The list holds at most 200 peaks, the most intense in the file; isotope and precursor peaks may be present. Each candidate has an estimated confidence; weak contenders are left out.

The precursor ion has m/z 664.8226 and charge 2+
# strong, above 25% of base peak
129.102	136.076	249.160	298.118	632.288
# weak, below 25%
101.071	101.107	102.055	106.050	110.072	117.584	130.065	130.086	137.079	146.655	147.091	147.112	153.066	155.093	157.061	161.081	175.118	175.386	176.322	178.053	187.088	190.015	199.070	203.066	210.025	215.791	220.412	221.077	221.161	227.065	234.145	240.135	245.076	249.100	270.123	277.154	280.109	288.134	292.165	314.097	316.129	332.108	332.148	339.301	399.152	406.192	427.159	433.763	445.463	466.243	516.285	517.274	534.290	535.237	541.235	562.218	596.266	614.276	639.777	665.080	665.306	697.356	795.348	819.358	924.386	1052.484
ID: LYKEYPEGDSK [high, 99%]
Mods: none; Share of listed intensity explained: 55%; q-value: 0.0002; Taxon: Homo sapiens; Observed mass: 1327.631 Da; Residues whose order the peaks leave open: L1-Y2, G8-D9
Matched peaks: 129.102 (y(1)-H2O), 136.076 (immonium Y), 632.288 (y(6)), 249.160 (a(2)), 234.145 (y(2)), 102.055 (immonium E), 147.112 (y(1)), 795.348 (y(7)), 406.192 (y(4)), 924.386 (y(8)), 534.290 (b(4)), 130.086 (y(1)-NH3), 399.152 (PEGD internal), 1052.484 (y(9)), 614.276 (y(6)-H2O), 277.154 (b(2)), 535.237 (y(5)), 101.107 (immonium K), 697.356 (b(5)), 516.285 (b(4)-H2O), 332.148 (y(3)-NH3), 137.079 (immonium Y M+1)

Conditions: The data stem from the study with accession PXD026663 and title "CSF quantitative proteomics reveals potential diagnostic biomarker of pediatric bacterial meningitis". Species of origin: Homo sapiens. Protein cleavage by trypsin. Mass spectrometer used: Q Exactive. These are deconvoluted peaks, so an ion of higher charge, the precursor included, can appear at its 1+ m/z.